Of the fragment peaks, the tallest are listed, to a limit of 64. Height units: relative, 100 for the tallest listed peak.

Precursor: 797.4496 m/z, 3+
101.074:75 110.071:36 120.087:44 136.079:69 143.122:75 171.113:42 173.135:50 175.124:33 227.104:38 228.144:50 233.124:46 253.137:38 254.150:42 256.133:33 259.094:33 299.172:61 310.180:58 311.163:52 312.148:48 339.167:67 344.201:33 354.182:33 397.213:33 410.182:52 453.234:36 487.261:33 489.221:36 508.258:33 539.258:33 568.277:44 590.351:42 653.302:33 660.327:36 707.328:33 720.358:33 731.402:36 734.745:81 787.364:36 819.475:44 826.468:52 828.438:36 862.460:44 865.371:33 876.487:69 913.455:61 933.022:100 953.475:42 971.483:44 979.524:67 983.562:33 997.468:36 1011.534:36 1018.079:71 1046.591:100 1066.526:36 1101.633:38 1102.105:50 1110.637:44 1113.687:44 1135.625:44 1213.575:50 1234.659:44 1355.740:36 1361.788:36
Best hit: AVQGGILNFELLRPDGSILSYK
How sure: highly likely, 90%
Not ruled out: -
Monoisotopic mass: 2389.3005 Da
Mass error: +11.0 ppm
Bond coverage: 10 of 21
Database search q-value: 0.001
From protein: Thioredoxin domain-containing protein (CHLRE_02g142351v5, A0A2K3E434)
Protein positions: 708-729
Precursor neutral mass: 2389.327 Da
Order taken from the database: A1-V2, G5-I6, N8-E10, P14-L19, Y21-K22
Assignments:
310.180: y2
397.213: y3
979.524: y9
1135.625: y10
1361.788: y12
876.487: y15++
933.022: y16++
1018.079: y18++
1046.591: y19++
171.113: b2
299.172: b3
1102.105: y20-NH3++
339.167: b4-NH3
1011.534: b10-H2O
143.122: a2
136.079: imm(Y)

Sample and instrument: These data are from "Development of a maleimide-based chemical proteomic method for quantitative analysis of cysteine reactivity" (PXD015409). Species: Chlamydomonas reinhardtii. The sample: strain: CC-2895 6145c mt-; genotype: wild type; material: cells; medium: Tris-acetate-phosphate (TAP); time: mid-log phase; treatment: N-propargylmaleimide labelling. The protease here was trypsin. Data were collected on TripleTOF 5600.